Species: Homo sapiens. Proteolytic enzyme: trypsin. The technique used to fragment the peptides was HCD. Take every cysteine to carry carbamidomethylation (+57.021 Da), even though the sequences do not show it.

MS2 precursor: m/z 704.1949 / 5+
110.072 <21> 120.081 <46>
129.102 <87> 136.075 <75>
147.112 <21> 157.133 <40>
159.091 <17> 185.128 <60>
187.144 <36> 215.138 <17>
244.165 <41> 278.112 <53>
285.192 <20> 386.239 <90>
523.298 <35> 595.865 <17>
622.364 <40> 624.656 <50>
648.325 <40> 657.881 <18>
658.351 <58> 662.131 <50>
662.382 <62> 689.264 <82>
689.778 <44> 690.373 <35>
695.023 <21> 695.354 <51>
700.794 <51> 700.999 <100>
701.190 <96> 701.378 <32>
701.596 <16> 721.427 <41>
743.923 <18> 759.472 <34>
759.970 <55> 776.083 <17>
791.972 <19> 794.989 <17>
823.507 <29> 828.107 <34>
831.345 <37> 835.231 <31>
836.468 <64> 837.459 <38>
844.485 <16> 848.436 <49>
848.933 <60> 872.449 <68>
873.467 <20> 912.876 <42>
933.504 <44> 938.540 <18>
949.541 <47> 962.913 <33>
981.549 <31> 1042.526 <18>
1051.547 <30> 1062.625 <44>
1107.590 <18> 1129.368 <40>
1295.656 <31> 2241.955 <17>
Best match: GMDKLIVDGRGKATISNDGATILKLLDVVHPAAK
Confidence: good, 90%
Elemental formula: C154H266N44O47S | Error: -3.3 ppm | Explained intensity: 40% | Protein: T-complex protein 1 subunit eta (CCT7, Q99832) | Location: 44-77 | Measured neutral mass: 3515.938 Da | Order taken from the database: G1-I6, V7-D8, G9-I15, S16-D18, T21-I22, P31-A33
Fragment annotation: 147.112 (y1+), 386.239 (y4+), 523.298 (y5+), 622.364 (y6+), 721.427 (y7+), 836.468 (y8+), 949.541 (y9+), 1062.625 (y10+), 595.865 (y11++), 759.472 (y14++), 794.989 (y15++), 823.507 (y16++), 981.549 (y19++), 658.351 (b6+), 872.449 (b8+), 624.656 (b18+++), 1107.590 (b22++), 129.102 (y1-H2O+), 1042.526 (b21-NH3++), 700.794 (parent-NH3^5), 110.072 (imm. H), 700.999 (parent-NH3^5 13C), 759.970 (y14++ 13C)